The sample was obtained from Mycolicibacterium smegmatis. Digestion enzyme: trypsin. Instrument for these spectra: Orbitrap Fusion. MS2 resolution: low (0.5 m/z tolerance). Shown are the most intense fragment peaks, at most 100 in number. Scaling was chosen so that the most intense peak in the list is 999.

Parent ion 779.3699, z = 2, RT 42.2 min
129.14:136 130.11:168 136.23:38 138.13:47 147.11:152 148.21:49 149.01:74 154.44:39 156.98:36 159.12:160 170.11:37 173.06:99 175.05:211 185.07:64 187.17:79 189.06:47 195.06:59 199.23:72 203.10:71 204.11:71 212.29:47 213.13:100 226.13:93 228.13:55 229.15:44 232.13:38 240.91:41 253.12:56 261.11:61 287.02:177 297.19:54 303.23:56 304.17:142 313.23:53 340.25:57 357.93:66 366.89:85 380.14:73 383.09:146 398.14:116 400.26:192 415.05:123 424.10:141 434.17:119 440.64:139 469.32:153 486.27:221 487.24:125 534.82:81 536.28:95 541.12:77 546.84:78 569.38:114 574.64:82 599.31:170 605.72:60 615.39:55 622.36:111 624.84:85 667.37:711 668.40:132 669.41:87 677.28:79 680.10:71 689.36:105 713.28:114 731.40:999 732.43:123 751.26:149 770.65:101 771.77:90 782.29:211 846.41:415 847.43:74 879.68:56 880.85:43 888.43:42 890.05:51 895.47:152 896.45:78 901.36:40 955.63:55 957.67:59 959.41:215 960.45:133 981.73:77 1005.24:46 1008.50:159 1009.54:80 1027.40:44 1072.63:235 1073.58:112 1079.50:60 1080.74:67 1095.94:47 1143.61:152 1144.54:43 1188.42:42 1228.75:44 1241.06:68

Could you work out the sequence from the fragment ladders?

The neutral mass is 1556.725 Da for the 2+ precursor at m/z 779.3699.

The y ions, taken from the C-terminus, build up from water plus a proton (19.018):
y1 175.05: +156.03 = R
y2 303.23: +128.18 = K/Q
y3 400.26: +97.03 = P
y 731.40: +331.14 = a gap, left open
y 846.41: +115.01 = D
y 959.41: +113.00 = L/I
y 1072.63: +113.22 = L/I
y 1143.61: +70.98 = A
Intact peptide (MH+) less the final y ion: 414.12 = a gap, left open

b series from the N-terminal end, starting value H+ (1.007):
b2 173.06: +172.05 = possibly A + T, or D + G (order not shown)
b3 287.02: +113.96 = N
b5 486.27: +199.25 = possibly A + K/Q (order not shown)
b6 599.31: +113.04 = L/I

Across the two ladders, b 287.02 to the complement of y 1143.61: 128.11 = K/Q

Sequence with mass gaps: (172.05 Da)N(K/Q)ALLD(331.14 Da)P(K/Q)R. L stands for leucine or isoleucine, which have the same mass.

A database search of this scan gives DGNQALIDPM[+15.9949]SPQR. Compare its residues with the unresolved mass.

172.05: DG, 172.048 by calculation
331.14: PM[+15.9949]S, 331.120 by calculation
Calculated mass 1556.725 Da; observed 1556.725 Da.

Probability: 0.99
Interpreted peaks: y_1 (175.05), y_2 (303.23), y_3 (400.26), y_6 (731.40), y_7 (846.41), y_8 (959.41), y_9 (1072.63), y_10 (1143.61), b_2 (173.06), b_3 (287.02), b_5 (486.27), b_6 (599.31), b_4-NH3 (398.14), y_4-H2O or b_5-NH3 (469.32), parent-H2O(2+) (770.65), y_6+i (732.43), y_7+i (847.43), y_8+i (960.45), y_9+i (1073.58), y_10+i (1144.54)